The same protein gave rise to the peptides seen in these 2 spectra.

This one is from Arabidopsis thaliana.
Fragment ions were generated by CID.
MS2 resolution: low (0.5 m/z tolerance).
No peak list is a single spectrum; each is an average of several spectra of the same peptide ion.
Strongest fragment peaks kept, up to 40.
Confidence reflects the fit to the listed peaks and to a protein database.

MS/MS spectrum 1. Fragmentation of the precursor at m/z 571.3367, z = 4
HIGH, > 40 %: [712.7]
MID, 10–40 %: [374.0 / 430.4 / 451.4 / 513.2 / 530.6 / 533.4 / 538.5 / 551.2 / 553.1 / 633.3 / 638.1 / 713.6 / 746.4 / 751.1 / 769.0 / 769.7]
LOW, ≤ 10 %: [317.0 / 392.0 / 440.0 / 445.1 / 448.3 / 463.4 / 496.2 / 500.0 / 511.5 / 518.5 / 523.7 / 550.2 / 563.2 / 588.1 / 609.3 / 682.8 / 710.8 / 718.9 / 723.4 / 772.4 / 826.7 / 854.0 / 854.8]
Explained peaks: y(1) +K(+304.21) (451.4); y(2) +S (538.5); y(5)²⁺ +IDE (448.3); y(7)²⁺ +GL (533.4); y(10)²⁺ +MNL (712.7); y(11)²⁺ +L (769.0); y(13)²⁺ +GI (854.0); b(2) +(+304.21)-SA (463.4); b(4) +IG (633.3); b(5) +I (746.4); b(5)²⁺ (374.0); b(6)²⁺ +L (430.4); b(8)²⁺ +MN (553.1); b(9)²⁺ +L (609.3); b(12)²⁺ +GLI (751.1); b(10)²⁺ or y(9)-H2O²⁺ (638.1)
Shortlist:
1) (+304.21)-SAIGILMNLGLIDESK(+304.21) 99%

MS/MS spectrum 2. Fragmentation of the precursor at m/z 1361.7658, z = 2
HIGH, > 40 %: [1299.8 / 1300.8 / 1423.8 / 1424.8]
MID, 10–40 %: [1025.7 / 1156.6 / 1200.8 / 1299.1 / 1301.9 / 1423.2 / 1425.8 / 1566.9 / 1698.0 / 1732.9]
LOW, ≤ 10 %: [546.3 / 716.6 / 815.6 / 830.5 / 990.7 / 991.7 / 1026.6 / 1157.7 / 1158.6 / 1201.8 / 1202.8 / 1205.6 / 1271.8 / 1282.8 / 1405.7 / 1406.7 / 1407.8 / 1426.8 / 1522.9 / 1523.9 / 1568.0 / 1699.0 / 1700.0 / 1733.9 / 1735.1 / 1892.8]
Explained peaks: y(4) (815.6); y(6) +PI (1025.7); y(7) +M (1156.6); y(10) +PGI (1423.8); y(11) +V (1522.9); y(13) +PI (1732.9); b(2) +(+304.21)-QI (546.3); b(4) +GI (716.6); b(5) +N (830.5); b(6) +C(+57.02) (990.7); b(8) +PI (1200.8); b(9) +V (1299.8); b(12) +PGI (1566.9); b(13) +M (1698.0); y(10)-H2O (1405.7); b(9)-NH3 (1282.8); a(9) (1271.8); b(6)+i (991.7); y(6)+i (1026.6); y(7)+i (1157.7); b(8)+i (1201.8); b(9)+i (1300.8); y(10)-H2O+i (1406.7); y(10)+i (1424.8); y(11)+i (1523.9); b(12)+i (1568.0); b(13)+i (1699.0); y(13)+i (1733.9)
Shortlist:
1) (+304.21)-QIGINC(+57.02)PIVPGIMPISNYK(+304.21) 99%

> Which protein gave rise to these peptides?
Methylenetetrahydrofolate reductase (NADH) 1 (MTHFR1, Q9SE60).

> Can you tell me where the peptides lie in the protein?
QIGINCPIVPGIMPISNYK (210-228), SAIGILMNLGLIDESK (292-307).

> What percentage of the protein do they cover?
6% of the protein: 35 of 592 residues.